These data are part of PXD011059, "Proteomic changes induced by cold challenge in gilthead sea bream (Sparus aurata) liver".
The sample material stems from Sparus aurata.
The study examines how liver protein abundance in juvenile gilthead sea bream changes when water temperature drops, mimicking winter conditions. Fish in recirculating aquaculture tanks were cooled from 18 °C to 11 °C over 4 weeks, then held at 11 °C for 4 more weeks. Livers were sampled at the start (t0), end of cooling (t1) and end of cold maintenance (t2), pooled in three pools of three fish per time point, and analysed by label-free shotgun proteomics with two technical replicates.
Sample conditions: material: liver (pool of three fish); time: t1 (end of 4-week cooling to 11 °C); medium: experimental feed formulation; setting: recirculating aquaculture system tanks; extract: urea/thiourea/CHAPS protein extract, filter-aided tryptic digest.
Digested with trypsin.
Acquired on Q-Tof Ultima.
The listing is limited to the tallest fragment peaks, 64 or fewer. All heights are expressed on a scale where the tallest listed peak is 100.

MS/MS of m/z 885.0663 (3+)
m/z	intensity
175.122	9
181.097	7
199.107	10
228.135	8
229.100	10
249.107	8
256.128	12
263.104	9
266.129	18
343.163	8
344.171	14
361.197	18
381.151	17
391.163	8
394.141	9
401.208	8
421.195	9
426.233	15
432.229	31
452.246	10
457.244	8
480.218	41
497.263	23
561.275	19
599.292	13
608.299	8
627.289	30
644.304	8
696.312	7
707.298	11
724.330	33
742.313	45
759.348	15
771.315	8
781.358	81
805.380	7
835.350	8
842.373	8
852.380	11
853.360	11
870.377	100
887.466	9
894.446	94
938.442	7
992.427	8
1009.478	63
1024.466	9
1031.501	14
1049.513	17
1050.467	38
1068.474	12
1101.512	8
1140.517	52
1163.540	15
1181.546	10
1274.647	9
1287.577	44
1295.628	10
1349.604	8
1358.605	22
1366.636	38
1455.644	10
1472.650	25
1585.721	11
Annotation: 175.122 is y1; 181.097 is internal PT-H2O; 199.107 is internal PT; 228.135 is internal LN; 263.104 is internal FD; 266.129 is b2; 343.163 is internal QDV; 344.171 is y2-NH3; 361.197 is y2; 381.151 is b3; 391.163 is internal FDQ; 394.141 is internal FMD; 426.233 is internal PTLN; 432.229 is y3; 480.218 is b4; 561.275 is y4; 599.292 is a5; 627.289 is b5; 644.304 is y10^2; 724.330 is y5; 742.313 is b6; 781.358 is y6; 842.373 is a7; 852.380 is b7-H2O; 853.360 is b7-NH3; 870.377 is b7; 894.446 is y7; 1009.478 is y8; 1050.467 is b9-H2O; 1068.474 is b9; 1140.517 is y9; 1163.540 is b10-H2O; 1181.546 is b10; 1287.577 is y10; 1349.604 is b12-NH3; 1358.605 is y11; 1366.636 is b12; 1455.644 is y12-NH3; 1472.650 is y12; 1585.721 is y13
Peptide: HQDVFDQPTLNAFMDLGYEAWR
Probability: 0.99
Other possibilities: nothing close
Molecular formula: C120H169N31O36S; Calculated mass: 2652.2067 Da; Matched intensity: 81%; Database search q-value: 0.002; Source protein: Fumarylacetoacetase (FAH, A0A671THW5); Position in protein: 76-97; Observed mass: 2652.177 Da; Residues whose order the peaks leave open: H1-Q2, P8-T9